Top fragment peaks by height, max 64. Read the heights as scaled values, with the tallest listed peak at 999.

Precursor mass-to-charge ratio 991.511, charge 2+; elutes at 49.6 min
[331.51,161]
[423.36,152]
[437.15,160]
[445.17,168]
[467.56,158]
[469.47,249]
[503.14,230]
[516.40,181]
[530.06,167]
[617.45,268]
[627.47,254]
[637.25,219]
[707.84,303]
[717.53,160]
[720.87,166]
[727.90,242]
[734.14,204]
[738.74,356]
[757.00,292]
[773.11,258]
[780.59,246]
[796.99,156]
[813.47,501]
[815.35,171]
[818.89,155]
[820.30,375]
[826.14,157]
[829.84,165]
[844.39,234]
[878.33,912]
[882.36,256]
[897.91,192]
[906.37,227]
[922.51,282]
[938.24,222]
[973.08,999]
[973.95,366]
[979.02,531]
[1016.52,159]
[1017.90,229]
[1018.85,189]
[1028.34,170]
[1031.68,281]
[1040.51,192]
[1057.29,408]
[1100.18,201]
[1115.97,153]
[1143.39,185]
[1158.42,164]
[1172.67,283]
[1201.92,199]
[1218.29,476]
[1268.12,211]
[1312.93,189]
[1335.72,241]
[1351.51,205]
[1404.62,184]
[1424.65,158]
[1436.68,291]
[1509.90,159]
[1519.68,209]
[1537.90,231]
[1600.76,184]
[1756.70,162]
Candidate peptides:
  IIVGYTYDDEPVTAGQLK (confidence 0.99)
Matched intensity: 24%
Bond coverage: 10 of 17
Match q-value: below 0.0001
Residues the ladder does not order: V3-Y5, P11-V12, G15-K18
Peaks accounted for:
- 445.17: y4
- 516.40: y5
- 617.45: y6
- 813.47: y8
- 878.33: y16(2+)
- 1040.51: b9
- 1057.29: y10
- 1172.67: y11
- 1335.72: y12
- 1436.68: y13
- 1519.68: b14-18
- 1537.90: b14

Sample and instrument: Sample source (organism): Eubacterium limosum. Sample details: strain: ATCC 8486; genome: CP019962.1; material: cells; treatment: gamma-butyrobetaine as growth substrate; dose: 50 mM; medium: defined anaerobic low salt medium. The sample was digested using trypsin. Instrument: Orbitrap Fusion. Fragments were measured at unit resolution, so match them within 0.5 m/z.